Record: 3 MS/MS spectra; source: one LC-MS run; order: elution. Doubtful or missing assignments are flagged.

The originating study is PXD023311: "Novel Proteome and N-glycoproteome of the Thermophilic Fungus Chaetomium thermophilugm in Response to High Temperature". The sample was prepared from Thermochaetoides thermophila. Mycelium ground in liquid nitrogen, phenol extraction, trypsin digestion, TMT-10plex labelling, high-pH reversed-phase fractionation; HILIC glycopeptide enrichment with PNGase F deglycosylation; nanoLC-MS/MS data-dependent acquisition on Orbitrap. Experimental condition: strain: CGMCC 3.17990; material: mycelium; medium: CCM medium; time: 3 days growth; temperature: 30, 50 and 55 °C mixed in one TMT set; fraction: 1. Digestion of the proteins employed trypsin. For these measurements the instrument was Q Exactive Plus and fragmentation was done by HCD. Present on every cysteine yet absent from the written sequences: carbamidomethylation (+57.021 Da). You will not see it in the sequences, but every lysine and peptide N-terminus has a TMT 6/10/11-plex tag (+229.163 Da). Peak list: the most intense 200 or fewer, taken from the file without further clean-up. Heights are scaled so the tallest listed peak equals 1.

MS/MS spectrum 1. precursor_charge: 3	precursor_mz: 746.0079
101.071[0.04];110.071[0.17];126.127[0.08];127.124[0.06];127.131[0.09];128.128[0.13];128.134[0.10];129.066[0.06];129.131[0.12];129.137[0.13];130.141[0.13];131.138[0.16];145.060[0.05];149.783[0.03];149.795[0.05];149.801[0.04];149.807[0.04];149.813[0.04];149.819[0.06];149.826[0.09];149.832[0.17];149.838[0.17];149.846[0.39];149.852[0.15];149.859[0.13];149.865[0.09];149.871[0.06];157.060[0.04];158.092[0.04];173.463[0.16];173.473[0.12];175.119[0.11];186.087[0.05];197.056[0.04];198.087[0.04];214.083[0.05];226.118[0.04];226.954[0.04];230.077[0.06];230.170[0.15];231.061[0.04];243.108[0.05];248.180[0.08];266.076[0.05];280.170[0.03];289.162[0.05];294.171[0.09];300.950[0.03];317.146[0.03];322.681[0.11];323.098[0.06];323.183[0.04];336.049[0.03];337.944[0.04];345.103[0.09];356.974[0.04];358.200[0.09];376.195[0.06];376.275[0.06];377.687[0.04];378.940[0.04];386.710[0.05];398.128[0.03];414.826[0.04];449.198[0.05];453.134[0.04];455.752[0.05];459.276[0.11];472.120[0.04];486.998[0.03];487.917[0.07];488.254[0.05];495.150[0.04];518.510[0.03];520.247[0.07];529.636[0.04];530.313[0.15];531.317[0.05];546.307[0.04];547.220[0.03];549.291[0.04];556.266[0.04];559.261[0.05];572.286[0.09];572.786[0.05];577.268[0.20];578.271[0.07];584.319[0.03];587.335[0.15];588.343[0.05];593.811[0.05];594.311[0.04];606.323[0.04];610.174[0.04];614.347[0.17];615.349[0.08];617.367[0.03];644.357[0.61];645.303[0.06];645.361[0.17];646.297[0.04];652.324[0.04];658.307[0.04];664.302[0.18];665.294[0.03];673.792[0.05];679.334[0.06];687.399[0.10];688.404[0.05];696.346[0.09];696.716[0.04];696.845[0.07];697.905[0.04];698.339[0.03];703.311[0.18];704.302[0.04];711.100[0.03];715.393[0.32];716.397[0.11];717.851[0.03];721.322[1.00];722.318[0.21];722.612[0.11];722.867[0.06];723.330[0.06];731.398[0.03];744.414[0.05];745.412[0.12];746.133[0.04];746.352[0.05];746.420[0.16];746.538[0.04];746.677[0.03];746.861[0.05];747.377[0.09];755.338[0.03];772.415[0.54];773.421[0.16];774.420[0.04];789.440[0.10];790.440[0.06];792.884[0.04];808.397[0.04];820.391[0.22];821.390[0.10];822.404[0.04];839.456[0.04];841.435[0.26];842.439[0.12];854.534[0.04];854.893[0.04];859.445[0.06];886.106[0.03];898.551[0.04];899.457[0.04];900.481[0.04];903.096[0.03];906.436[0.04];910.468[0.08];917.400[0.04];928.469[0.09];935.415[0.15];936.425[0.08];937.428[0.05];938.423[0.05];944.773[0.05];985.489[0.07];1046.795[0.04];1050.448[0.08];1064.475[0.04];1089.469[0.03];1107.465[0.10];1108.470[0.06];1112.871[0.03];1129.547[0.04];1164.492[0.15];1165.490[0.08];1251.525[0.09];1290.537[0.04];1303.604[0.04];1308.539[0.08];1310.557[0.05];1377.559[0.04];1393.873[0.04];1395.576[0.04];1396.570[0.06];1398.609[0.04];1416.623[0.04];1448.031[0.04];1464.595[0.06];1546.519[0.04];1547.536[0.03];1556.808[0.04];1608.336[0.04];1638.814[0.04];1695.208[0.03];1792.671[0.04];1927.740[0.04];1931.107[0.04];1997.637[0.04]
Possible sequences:
  GTAAGGAGSS[Dehydrated]GSGGDDVGSGGSSGGR, 0.85
Mods: dehydration on S10
Monoisotopic mass: 2234.9951 Da
Observed mass: 2235.002 Da
Annotation:
101.07 → AG-28 internal
126.13 → reporter
127.12 → reporter
127.13 → reporter
128.13 → reporter
128.13 → reporter
129.07 → AG internal
129.13 → reporter
129.14 → reporter
130.14 → reporter
131.14 → reporter
145.06 → GS internal
157.06 → SS[Dehydrated] internal
158.09 → y1-17
175.12 → y1
186.09 → AGG internal
214.08 → GSS[Dehydrated] internal
230.08 → GGD internal
230.17 → whole tag
231.06 → DD internal
243.11 → GGAG internal
289.16 → y3
345.10 → GGDD internal
376.20 → y4
459.28 → b3
520.25 → y6
530.31 → b4
531.32 → b4 M+1
559.26 → y7-18
577.27 → y7
578.27 → y7 M+1
587.34 → b5
588.34 → b5 M+1
644.36 → b6
645.36 → b6 M+1
646.30 → y8-18
664.30 → y8
687.40 → a7
688.40 → a7 M+1
703.31 → y9-18
704.30 → y9-17
715.39 → b7
716.40 → b7 M+1
721.32 → y9
772.42 → b8
773.42 → b8 M+1
774.42 → b8 M+2
820.39 → y10
821.39 → y10 M+1
841.44 → b9-18
842.44 → b9-18 M+1
859.45 → b9
917.40 → y11-18
928.47 → b10
935.42 → y11
936.43 → y11 M+1
937.43 → y11 M+2
938.42 → y11 M+3
985.49 → b11
1050.45 → y12
1107.47 → y13
1108.47 → y13 M+1
1129.55 → b13
1164.49 → y14
1165.49 → y14 M+1
1251.53 → y15
1290.54 → y16-18
1308.54 → y16
1377.56 → y17
1398.61 → b16-18
1416.62 → b16
1464.60 → y18

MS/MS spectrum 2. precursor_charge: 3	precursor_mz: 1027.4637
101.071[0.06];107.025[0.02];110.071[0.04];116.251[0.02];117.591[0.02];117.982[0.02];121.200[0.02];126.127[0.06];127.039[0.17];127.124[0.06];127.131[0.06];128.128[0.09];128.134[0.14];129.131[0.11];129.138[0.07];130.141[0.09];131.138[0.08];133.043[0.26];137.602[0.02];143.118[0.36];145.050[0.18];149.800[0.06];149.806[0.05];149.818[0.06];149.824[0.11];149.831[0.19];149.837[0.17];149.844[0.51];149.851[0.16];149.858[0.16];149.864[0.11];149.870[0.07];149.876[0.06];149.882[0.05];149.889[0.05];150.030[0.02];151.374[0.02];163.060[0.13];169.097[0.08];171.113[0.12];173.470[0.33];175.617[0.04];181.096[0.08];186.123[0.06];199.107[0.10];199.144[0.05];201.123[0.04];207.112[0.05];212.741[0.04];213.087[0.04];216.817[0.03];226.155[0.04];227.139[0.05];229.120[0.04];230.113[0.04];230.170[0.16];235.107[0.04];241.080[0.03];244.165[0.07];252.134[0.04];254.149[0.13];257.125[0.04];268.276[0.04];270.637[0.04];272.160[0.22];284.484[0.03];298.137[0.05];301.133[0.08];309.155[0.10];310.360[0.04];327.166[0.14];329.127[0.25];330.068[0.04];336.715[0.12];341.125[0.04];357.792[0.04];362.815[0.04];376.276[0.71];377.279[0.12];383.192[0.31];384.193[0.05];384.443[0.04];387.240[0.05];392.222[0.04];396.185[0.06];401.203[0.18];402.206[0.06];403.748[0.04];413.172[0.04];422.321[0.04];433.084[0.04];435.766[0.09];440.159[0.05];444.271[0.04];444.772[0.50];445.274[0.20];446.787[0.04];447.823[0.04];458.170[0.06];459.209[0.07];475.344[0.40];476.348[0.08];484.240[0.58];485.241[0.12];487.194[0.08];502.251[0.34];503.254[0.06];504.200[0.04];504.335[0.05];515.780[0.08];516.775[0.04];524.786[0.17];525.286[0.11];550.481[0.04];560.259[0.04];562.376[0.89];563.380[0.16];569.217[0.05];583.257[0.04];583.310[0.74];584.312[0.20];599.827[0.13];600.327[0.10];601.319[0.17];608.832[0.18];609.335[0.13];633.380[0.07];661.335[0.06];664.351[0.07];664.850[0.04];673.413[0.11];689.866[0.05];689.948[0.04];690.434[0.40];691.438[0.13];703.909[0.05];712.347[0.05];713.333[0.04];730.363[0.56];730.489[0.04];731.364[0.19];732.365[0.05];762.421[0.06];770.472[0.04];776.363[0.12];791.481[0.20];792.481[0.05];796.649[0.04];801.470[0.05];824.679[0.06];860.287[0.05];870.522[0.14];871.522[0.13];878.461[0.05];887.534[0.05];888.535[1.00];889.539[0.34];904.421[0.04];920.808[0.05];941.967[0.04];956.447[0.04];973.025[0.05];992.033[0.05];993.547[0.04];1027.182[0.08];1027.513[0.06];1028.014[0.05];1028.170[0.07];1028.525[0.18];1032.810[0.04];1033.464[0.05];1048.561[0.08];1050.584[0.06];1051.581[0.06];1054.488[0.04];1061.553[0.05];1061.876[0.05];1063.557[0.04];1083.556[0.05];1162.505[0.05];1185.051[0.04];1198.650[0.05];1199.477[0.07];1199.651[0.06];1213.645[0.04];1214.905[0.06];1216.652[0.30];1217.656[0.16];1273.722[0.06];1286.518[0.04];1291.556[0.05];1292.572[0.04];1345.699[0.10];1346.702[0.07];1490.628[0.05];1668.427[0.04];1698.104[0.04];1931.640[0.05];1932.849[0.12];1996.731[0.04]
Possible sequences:
  TNSEN[Deamidated]GAEEEAQNNDANANNEEGAK with an M+1 precursor, 0.70
  TNSEN[Deamidated]GAEEEAQNN[Deamidated]DANANNEEGAK, 0.05
  TNSEN[Deamidated]GAEEEAQN[Deamidated]NDANANNEEGAK, 0.05
  TNSEN[Deamidated]GAEEEAQNNDAN[Deamidated]ANNEEGAK, 0.05
Observed mass: 3079.369 Da (M+1 peak)
Annotation (best match):
101.07 → imm. Q
126.13 → reporter
127.12 → reporter
127.13 → reporter
128.13 → reporter
128.13 → reporter
129.13 → reporter
129.14 → reporter
130.14 → reporter
131.14 → reporter
230.17 → whole tag
376.28 → y1
377.28 → y1 M+1
504.34 → y3
633.38 → y4
661.34 → b4
762.42 → y5
776.36 → b5
904.42 → b7
1033.46 → b8
1162.51 → b9
1291.56 → b10

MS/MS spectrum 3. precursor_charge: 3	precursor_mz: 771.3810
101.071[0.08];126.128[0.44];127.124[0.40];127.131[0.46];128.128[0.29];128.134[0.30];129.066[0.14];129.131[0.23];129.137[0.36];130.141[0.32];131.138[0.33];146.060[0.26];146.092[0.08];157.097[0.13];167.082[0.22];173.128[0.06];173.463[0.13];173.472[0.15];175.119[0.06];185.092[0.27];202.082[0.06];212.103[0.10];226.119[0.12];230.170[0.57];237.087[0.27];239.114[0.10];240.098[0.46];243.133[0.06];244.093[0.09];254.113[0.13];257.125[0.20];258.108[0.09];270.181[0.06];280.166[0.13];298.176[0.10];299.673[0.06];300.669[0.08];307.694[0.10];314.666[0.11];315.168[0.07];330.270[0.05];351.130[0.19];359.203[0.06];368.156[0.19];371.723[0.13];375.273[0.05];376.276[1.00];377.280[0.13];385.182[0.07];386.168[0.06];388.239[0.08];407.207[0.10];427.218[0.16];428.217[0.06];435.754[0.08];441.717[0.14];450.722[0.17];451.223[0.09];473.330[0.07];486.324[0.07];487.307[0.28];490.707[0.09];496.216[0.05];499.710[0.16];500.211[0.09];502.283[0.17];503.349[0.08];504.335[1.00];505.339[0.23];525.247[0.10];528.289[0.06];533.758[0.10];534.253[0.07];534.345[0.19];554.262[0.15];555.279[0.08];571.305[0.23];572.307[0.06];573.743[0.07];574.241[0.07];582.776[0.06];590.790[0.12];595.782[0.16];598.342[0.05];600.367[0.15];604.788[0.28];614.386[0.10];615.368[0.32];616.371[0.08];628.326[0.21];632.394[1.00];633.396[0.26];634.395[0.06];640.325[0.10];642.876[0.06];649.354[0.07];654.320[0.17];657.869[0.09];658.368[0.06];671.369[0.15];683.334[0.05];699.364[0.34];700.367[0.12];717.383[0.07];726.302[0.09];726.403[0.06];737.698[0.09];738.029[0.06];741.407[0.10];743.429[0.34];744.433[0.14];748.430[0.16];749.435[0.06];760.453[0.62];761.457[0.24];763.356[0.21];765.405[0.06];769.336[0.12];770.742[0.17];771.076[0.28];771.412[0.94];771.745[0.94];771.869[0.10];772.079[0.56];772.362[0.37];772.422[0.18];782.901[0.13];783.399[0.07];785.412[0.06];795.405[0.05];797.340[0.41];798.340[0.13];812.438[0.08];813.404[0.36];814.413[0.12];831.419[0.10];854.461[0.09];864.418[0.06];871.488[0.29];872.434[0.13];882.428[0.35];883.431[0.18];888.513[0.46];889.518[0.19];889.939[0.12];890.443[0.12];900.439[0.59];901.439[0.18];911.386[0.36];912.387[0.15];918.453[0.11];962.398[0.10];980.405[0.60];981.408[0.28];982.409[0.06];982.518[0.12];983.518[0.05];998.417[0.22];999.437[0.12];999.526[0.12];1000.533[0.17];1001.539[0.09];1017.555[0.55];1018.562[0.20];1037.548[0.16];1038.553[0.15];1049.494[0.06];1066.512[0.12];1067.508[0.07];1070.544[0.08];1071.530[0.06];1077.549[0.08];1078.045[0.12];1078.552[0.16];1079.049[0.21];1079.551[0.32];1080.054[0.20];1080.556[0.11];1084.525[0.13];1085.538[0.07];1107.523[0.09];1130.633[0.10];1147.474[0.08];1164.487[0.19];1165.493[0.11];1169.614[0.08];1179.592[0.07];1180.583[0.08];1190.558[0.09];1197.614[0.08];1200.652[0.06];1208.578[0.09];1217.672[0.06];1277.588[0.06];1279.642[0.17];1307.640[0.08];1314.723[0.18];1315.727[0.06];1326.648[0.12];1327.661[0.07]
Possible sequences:
  GTNS[Phospho]GANSPSIEQQQQK, 0.99
Mods: phosphorylation on S4
Monoisotopic mass: 2311.1211 Da
Observed mass: 2311.121 Da
Annotation:
101.07 → imm. Q
126.13 → reporter
127.12 → reporter
127.13 → reporter
128.13 → reporter
128.13 → reporter
129.07 → GA internal
129.13 → reporter
129.14 → reporter
130.14 → reporter
131.14 → reporter
157.10 → SP-28 internal
167.08 → SP-18 internal
185.09 → SP internal
202.08 → NS internal
230.17 → whole tag
240.10 → EQ-18 internal
243.13 → IE internal
257.13 → QQ internal
258.11 → EQ internal
280.17 → PSI-18 internal
298.18 → PSI internal
368.16 → EQQ-18 internal
376.28 → y1
377.28 → y1 M+1
385.18 → QQQ internal
386.17 → EQQ internal
388.24 → b2
427.22 → PSIE internal
486.32 → y2-18
487.31 → y2-17
502.28 → b3
504.34 → y2
505.34 → y2 M+1
555.28 → PSIEQ internal
571.31 → b4-98
572.31 → b4-98 M+1
614.39 → y3-18
615.37 → y3-17
616.37 → y3-17 M+1
628.33 → b5-98
632.39 → y3
633.40 → y3 M+1
634.40 → y3 M+2
649.35 → y9-17^2+
657.87 → y9^2+
658.37 → y9^2+ M+1
683.33 → PSIEQQ internal
699.36 → b6-98
700.37 → b6-98 M+1
726.30 → b5
743.43 → y4-17
744.43 → y4-17 M+1
760.45 → y4
761.46 → y4 M+1
785.41 → y12-17^2+
797.34 → b6
798.34 → b6 M+1
813.40 → b7-98
814.41 → b7-98 M+1
871.49 → y5-17
888.51 → y5
889.52 → y5 M+1
900.44 → b8-98
901.44 → b8-98 M+1
911.39 → b7
912.39 → b7 M+1
980.41 → b8-18
981.41 → b8-18 M+1
982.41 → b8-18 M+2
998.42 → b8
1000.53 → y6-17
1001.54 → y6-17 M+1
1017.56 → y6
1018.56 → y6 M+1
1084.53 → b10-98
1085.54 → b10-98 M+1
1130.63 → y7
1164.49 → b10-18
1165.49 → b10-18 M+1
1197.61 → b11-98
1200.65 → y8-17
1217.67 → y8
1314.72 → y9
1315.73 → y9 M+1
1326.65 → b12-98
1327.66 → b12-98 M+1